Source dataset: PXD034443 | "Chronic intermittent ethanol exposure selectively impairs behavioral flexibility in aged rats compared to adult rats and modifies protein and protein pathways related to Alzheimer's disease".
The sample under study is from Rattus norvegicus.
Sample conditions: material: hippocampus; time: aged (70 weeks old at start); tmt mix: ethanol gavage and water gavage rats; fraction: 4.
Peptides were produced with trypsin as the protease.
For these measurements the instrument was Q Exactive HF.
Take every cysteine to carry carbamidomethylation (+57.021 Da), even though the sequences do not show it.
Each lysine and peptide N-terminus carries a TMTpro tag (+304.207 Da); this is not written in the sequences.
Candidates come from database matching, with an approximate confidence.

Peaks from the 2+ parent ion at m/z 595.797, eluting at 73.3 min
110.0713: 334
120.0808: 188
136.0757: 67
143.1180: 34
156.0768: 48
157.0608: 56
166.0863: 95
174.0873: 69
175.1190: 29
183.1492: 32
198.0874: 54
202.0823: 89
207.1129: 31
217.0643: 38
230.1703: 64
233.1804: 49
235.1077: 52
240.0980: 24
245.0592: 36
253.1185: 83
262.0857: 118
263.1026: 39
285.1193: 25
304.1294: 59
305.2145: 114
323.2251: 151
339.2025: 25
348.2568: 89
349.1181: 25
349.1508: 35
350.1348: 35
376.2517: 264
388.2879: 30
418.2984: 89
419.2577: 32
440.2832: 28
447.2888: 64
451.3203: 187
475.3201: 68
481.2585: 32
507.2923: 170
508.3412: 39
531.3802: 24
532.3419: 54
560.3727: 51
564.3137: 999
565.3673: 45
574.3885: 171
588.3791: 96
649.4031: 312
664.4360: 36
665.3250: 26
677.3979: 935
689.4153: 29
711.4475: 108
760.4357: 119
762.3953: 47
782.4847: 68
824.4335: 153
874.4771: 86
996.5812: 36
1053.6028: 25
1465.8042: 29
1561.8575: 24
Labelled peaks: 166.0863 is y(1) +F, 253.1185 is y(2) +S, 376.2517 is b(1) +A, 507.2923 is b(2) +M, 564.3137 is b(3) +G, 677.3979 is b(4) +I, 824.4335 is b(5) +M(ox), 235.1077 is y(2)-H2O, 349.1508 is y(3)-H2O, 350.1348 is y(3)-NH3, 760.4357 is b(5)-CH4SO, 874.4771 is b(6)-CH4SO, 348.2568 is a(1), 649.4031 is a(4), 174.0873 is NS-CO internal, 202.0823 is NS internal, 262.0857 is M(ox)N internal, 349.1181 is M(ox)NS internal, 120.0808 is immonium F, 305.2145 is cleaved tag
Best candidate: AMGIM(ox)NSF
Estimated probability: 99%
Theoretical neutral mass: 1189.5796 Da
Matched intensity: 60%
Bonds covered: 7 of 7
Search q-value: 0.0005
Termini: one end was not made by the enzyme
Stretches of unproven order: none